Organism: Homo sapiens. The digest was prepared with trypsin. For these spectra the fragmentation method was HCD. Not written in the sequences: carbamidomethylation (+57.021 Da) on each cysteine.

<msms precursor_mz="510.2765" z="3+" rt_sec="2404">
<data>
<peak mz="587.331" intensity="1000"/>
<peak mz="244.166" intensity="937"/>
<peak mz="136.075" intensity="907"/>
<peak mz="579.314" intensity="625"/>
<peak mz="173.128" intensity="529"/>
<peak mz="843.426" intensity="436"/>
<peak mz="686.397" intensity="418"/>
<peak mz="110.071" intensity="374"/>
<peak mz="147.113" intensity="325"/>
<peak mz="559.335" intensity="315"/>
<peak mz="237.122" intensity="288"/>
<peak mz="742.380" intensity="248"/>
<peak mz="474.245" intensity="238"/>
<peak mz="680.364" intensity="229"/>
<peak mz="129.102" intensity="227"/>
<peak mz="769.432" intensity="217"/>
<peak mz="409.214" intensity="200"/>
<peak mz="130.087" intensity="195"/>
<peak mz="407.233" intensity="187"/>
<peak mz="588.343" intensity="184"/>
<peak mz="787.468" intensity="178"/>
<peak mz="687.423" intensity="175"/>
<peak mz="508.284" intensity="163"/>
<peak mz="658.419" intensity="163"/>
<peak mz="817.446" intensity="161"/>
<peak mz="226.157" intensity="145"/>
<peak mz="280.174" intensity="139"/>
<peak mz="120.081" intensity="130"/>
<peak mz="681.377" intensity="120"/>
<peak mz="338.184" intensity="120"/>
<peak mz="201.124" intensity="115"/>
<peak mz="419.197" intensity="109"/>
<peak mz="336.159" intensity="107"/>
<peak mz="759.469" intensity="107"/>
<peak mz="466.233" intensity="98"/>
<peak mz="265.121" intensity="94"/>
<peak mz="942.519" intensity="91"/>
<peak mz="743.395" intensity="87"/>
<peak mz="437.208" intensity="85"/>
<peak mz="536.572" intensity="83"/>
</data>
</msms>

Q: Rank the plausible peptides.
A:
1) PRYGLVTYATYPK (99%)

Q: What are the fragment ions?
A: 587.331 [b5+] | 244.166 [y2+] | 136.075 [immonium Y] | 579.314 [y5+] | 173.128 [int(VT-CO)] | 843.426 [y7+] | 686.397 [b6+] | 147.113 [y1+] | 559.335 [a5+] | 237.122 [int(TY-CO)] | 742.380 [y6+] | 474.245 [b4+] | 129.102 [y1-H2O+] | 769.432 [b7-H2O+] | 130.087 [y1-NH3+] | 407.233 [y3+] | 226.157 [y2-H2O+] | 201.124 [int(VT)] | 265.121 [int(TY)]

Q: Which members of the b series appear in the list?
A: b4, b5 and b6.

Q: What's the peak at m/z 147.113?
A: The identity of the m/z 147.113 peak is y1+: the last residue (K), charge 1+.

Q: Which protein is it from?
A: Complement factor B (CFB, P00751), residues 307 to 319.

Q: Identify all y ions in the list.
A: y1, y2, y3, y5, y6 and y7.